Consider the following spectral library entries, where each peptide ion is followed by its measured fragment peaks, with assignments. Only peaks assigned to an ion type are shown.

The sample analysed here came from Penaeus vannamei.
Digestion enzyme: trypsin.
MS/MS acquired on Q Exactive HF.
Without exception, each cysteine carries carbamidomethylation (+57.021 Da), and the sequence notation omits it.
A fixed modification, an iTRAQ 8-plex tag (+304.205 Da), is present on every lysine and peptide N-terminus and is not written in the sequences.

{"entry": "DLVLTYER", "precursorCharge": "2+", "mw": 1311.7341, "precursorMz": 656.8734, "mzs": [102.055, 136.076, 158.092, 175.119, 420.235, 533.323, 632.391, 681.359, 893.513], "intensities": [20, 71, 16, 100, 65, 21, 21, 17, 31], "annotation": ["imm. E", "imm. Y", "y1-NH3", "y1", "b1", "b2", "b3", "y5", "y7"]}
Match confidence: 0.90